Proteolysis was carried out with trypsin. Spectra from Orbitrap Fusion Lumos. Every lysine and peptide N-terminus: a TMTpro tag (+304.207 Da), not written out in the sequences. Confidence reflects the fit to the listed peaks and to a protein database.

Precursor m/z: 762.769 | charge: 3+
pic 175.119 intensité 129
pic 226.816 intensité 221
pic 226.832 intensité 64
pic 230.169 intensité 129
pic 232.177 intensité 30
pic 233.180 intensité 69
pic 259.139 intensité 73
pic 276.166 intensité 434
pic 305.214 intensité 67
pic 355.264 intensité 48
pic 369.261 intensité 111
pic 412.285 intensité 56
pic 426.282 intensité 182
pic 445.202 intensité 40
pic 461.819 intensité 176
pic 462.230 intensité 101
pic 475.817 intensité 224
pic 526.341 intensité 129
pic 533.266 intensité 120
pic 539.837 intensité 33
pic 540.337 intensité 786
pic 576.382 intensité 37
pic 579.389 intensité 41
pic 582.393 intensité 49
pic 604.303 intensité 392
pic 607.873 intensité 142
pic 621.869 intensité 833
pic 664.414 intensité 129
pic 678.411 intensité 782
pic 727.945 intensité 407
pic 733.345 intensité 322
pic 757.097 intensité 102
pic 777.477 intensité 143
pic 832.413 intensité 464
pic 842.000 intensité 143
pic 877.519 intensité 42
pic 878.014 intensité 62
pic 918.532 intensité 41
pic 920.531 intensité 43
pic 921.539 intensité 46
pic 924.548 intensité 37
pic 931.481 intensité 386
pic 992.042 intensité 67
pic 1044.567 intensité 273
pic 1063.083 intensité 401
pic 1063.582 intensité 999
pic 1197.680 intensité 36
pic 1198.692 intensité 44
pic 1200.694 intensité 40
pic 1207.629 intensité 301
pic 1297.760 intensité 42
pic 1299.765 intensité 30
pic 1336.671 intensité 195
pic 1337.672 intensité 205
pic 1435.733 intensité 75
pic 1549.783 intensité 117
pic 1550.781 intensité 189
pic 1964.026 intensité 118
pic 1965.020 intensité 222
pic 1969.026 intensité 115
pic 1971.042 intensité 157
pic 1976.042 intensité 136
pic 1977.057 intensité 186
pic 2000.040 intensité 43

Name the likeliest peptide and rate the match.
KNVEYLVVEAAGETR
Assignment confidence: confident, 99%

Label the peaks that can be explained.
  175.12 y1
  259.14 y2-NH3
  276.17 y2
  305.21 tag ion
  369.26 b1²⁺
  426.28 b2²⁺
  445.20 y4-NH3
  462.23 y4
  475.82 b3²⁺
  533.27 y5
  540.34 b4²⁺
  604.30 y6
  621.87 b5²⁺
  678.41 b6²⁺
  727.95 b7²⁺
  733.35 y7
  757.10 p-NH3³⁺
  777.48 b8²⁺
  832.41 y8
  842.00 b9²⁺
  877.52 b10²⁺
  878.01 b10²⁺+i
  931.48 y9
  1044.57 y10
  1207.63 y11
  1336.67 y12
  1337.67 y12+i
  1435.73 y13
  1549.78 y14
  1550.78 y14+i

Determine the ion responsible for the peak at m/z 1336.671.
The peak at m/z 1336.671 comes from y12, that is, the last 12 residues (EYLVVEAAGETR), charge 1+.